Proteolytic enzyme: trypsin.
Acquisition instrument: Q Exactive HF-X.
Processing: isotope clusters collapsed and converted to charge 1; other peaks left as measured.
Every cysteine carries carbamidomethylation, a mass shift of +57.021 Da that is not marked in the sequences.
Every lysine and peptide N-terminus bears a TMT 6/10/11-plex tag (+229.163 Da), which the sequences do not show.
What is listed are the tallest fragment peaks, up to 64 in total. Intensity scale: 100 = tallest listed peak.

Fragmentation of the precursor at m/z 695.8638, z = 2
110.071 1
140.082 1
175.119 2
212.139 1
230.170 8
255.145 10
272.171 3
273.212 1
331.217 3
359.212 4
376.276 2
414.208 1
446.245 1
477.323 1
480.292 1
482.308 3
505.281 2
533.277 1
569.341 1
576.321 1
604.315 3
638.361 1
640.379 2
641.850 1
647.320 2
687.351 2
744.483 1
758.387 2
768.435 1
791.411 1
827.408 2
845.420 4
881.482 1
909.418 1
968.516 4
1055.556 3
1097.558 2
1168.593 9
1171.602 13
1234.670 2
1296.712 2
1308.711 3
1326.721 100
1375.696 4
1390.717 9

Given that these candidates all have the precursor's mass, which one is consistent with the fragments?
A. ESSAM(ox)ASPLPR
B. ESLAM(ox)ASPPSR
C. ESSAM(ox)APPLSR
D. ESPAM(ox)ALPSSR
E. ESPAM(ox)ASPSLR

Candidate A: ESSAM(ox)ASPLPR. A count of matched b and y ions gives 10 for A, 3 for B, 7 for C, 3 for D and 3 for E.

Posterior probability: 99%
Matched peaks: y_1 at 175.119, cleaved tag at 230.170, y_2-NH3 at 255.145, y_2 at 272.171, a_1 at 331.217, b_1 at 359.212, b_2 at 446.245, y_4 at 482.308, a_3 at 505.281, b_3 at 533.277, y_5 at 569.341, a_4 at 576.321, b_4 at 604.315, y_6 at 640.379, precursor-NH3^2 at 687.351, b_6-CH4SO at 758.387, b_7-CH4SO at 845.420, y_9-CH4SO at 881.482, b_7 at 909.418, y_10-CH4SO at 968.516, b_9-CH4SO at 1055.556, precursor at 1390.717